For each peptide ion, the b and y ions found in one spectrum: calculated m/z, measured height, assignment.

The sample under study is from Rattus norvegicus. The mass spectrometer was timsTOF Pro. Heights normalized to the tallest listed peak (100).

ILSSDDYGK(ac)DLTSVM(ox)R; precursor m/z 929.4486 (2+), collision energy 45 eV
314.207 44 b3
322.154 69 y2
421.223 69 y3
508.255 41 y4
516.266 67 b5
609.302 92 y5
631.293 100 b6
722.387 72 y6
794.357 67 b7
837.413 56 y7
1007.519 54 y8
1021.484 42 b9
1064.541 54 y9
1136.511 75 b10
1342.631 38 y11
1350.642 22 b12
1457.658 15 y12
1631.722 10 y14

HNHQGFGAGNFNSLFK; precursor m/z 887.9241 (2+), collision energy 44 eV
252.109 54 b2
294.181 55 y2
389.168 89 b3
407.265 51 y3
494.297 47 y4
517.227 54 b4
574.248 100 b5
721.316 9 b6
755.409 23 y6
778.338 39 b7
849.375 58 b8
926.473 57 y8
997.510 88 y9
1020.439 31 b10
1054.532 21 y10
1201.600 42 y11
1258.621 28 y12
1368.583 86 b13
1386.680 34 y13
1481.667 38 b14

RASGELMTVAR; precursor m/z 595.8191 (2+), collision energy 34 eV
446.272 76 y4
577.313 52 y5
614.326 57 b6
690.397 58 y6
745.366 34 b7
819.439 65 y7
846.414 100 b8
876.461 42 y8
945.482 72 b9
963.493 54 y9
1034.530 31 y10

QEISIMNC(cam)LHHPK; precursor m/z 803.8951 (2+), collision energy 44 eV
244.166 59 y2
258.108 78 b2
371.193 79 b3
381.224 100 y3
458.225 57 b4
518.283 72 y4
631.367 8 y5
791.398 36 y6
905.441 39 y7
976.423 38 b8
1036.482 58 y8
1149.566 9 y9
1226.566 55 b10
1236.598 39 y10
1349.682 9 y11

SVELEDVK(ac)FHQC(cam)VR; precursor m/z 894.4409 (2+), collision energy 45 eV
274.187 49 y2
316.150 100 b3
429.234 30 b4
434.218 64 y3
558.277 69 b5
562.277 43 y4
673.304 37 b6
699.336 96 y5
772.372 56 b7
846.404 58 y6
942.478 37 b8
1016.509 48 y7
1089.546 25 b9
1115.578 26 y8
1226.605 7 b10
1230.605 15 y9
1354.664 21 b11
1359.647 16 y10
1472.731 28 y11
1601.774 32 y12
1613.763 32 b13

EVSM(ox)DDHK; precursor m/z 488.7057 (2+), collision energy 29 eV
229.118 20 b2
284.172 30 y2
316.150 9 b3
399.199 22 y3
463.186 11 b4
514.226 34 y4
661.261 5 y5
693.240 10 b6
748.293 100 y6
830.299 15 b7
847.361 13 y7

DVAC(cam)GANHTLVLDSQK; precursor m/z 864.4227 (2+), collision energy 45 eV
275.171 52 y2
362.203 65 y3
477.230 76 y4
503.192 49 b5
574.229 78 b6
590.314 68 y5
688.272 100 b7
689.383 53 y6
802.467 22 y7
825.331 26 b8
903.515 63 y8
926.378 42 b9
1039.463 52 b10
1040.573 41 y9
1138.531 45 b11
1154.616 75 y10
1225.654 18 y11
1282.675 11 y12
1366.642 48 b13
1513.743 15 y14

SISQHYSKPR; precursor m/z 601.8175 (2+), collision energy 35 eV
487.299 62 y4
553.273 57 b5
650.362 100 y5
716.336 42 b6
787.421 94 y6
803.368 52 b7
915.480 75 y7
1002.512 75 y8

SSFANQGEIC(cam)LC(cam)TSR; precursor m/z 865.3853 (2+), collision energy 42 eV
262.151 8 y2
322.140 41 b3
363.199 20 y3
393.177 19 b4
507.220 27 b5
523.229 58 y4
635.278 44 b6
636.313 35 y5
692.300 5 b7
796.344 100 y6
821.342 14 b8
909.428 39 y7
934.427 13 b9
1038.471 26 y8
1094.457 17 b10
1095.492 77 y9
1207.541 6 b11
1223.551 21 y10
1337.594 25 y11
1367.572 4 b12
1408.631 6 y12
1468.620 2 b13
1555.699 5 y13

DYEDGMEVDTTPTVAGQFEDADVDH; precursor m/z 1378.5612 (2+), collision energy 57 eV
370.172 100 y3
485.199 88 y4
556.236 78 y5
671.263 40 y6
947.374 45 y8
1075.433 60 y9
1132.454 48 y10
1203.491 57 y11
1302.560 79 y12
1500.660 36 y14

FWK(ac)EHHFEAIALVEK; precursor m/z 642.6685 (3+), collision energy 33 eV
276.155 24 y2
334.155 25 b2
375.224 14 y3
454.214 36 b6^2
488.308 30 y4
504.261 26 b3
510.292 25 y9^2
559.345 23 y5
578.822 20 y10^2
592.270 32 b8^2
627.788 31 b9^2
647.351 22 y11^2
672.429 19 y6
684.330 43 b10^2
711.872 26 y12^2
719.849 36 b11^2
743.466 19 y7
770.362 11 b5
776.391 47 b12^2
796.925 100 y13^2
825.925 24 b13^2
872.509 38 y8
889.965 42 y14^2
890.446 12 b14^2
907.421 22 b6
1019.577 16 y9
1054.489 8 b7
1156.636 16 y10
1254.569 8 b9
1367.653 10 b10